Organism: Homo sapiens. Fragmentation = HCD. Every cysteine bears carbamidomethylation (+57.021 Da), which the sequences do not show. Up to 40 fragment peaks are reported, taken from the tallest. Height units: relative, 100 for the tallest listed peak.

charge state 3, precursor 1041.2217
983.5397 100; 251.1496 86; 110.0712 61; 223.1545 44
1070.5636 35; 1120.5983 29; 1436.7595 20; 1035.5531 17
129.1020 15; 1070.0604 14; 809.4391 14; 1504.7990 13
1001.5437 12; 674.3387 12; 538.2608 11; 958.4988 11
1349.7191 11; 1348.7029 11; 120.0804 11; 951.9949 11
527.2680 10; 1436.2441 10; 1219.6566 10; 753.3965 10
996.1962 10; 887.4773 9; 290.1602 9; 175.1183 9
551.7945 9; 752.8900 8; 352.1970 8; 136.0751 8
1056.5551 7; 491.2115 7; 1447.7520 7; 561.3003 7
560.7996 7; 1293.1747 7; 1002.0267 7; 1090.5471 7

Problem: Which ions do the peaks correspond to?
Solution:
110.0712 imm H
120.0804 imm F
136.0751 imm Y
175.1183 y1+
223.1545 a2+
251.1496 b2+
352.1970 b3+
527.2680 y4+
538.2608 b5+
551.7945 y9-H2O++
560.7996 y9++
561.3003 y9++ isotope
674.3387 y5+
752.8900 b13++
753.3965 b13++ isotope
809.4391 b14++
887.4773 b16++
951.9949 b17++
983.5397 y8+
1001.5437 b18++
1035.5531 precursor-NH3+++
1070.0604 b19++
1070.5636 b9+
1120.5983 y9+
1219.6566 y10+
1348.7029 y11+
1436.2441 y25++
1447.7520 y12+
1504.7990 b13+

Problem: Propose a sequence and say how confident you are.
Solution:
1) HLTGEFEKKYVATLGVEVHPLVFHTNR | very strong, 99%

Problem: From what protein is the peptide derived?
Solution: GTP-binding nuclear protein Ran (RAN, P62826), residues 30 to 56.

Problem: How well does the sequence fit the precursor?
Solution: The calculated m/z comes out at 1041.2242, for an error of -2.4 ppm.

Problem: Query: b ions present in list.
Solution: b2, b3, b5, b9, b13, b14, b16, b17, b18 and b19.

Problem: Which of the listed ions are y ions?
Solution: y1, y4, y5, y8, y9, y10, y11, y12 and y25.